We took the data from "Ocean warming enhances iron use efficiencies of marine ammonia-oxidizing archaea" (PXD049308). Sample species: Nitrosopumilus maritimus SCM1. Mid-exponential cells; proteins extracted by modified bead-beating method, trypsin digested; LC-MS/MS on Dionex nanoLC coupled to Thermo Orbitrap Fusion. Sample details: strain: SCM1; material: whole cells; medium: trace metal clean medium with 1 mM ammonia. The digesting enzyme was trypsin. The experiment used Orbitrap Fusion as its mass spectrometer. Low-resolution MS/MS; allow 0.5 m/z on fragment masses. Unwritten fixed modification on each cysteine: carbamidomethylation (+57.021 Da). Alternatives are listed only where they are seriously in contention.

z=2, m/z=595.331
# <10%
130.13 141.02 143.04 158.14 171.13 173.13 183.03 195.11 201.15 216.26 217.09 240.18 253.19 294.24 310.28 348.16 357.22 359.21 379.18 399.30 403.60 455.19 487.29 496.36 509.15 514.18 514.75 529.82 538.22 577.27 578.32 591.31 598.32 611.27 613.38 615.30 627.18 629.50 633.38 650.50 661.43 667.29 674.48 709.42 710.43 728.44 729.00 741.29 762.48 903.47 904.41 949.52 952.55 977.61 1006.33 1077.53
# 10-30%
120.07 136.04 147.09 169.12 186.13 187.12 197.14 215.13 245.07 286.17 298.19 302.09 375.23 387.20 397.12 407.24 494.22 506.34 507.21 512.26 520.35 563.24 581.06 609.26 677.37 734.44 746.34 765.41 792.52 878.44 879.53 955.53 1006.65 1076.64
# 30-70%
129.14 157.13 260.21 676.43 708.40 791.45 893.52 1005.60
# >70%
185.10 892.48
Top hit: LALTDGIMDIK (confidence 0.99)
Elemental formula: C52H92N12O17S
Matched intensity: 47%
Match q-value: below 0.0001
From protein: CASTOR ACT domain-containing protein (Nmar_0009, A9A500)
Position in protein: 80-90
Order taken from the database: none
Fragment matches:
129.14,y1-18
147.09,y1
157.13,a2
185.10,b2
260.21,y2
298.19,b3
310.28,y5^2
357.22,y3-18
375.23,y3
399.30,b4
496.36,b5-18
506.34,y4
514.18,b5
529.82,y10-18^2
676.43,y6
677.37,y6 13C
791.45,y7
792.52,y7 13C
892.48,y8
893.52,y8 13C
1005.60,y9
1076.64,y10
1077.53,y10 13C